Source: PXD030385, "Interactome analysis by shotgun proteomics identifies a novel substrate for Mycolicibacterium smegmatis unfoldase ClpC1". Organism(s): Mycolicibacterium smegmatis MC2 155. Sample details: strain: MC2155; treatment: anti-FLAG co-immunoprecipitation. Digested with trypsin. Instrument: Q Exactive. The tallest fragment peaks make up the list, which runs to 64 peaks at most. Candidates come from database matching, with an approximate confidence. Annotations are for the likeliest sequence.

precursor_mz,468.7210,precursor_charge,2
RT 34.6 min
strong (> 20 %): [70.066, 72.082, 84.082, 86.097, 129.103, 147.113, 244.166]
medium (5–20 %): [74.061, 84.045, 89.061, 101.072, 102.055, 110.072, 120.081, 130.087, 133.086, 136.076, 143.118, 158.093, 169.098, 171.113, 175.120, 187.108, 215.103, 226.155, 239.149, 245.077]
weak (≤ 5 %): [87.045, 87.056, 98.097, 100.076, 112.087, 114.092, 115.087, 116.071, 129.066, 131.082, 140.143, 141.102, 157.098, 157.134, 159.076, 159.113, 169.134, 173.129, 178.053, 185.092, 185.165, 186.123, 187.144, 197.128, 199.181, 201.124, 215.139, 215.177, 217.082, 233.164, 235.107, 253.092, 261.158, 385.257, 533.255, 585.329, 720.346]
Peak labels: 147.113 [y1 +K]; 244.166 [y2 +P]; 215.103 [b2 +VD]; 129.103 [y1-H2O]; 130.087 [y1-NH3]; 226.155 [y2-H2O]; 187.108 [a2]; 70.066 [Imm-P]; 72.082 [Imm-V]; 84.045 [Imm-E-H2O]; 84.082 [Imm-K-NH3]; 102.055 [Imm-E]; 136.076 [Imm-Y]
Best candidate: VDEYADPK, strong, 90%
PTMs: none
Monoisotopic mass: 935.4236 Da
Error: +4.1 ppm
Intensity explained: 55%
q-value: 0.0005
Protein match: 35 kDa protein (MSMEG_2695, A0QVU2)
Species: Mycolicibacterium smegmatis
Neutral mass: 935.427 Da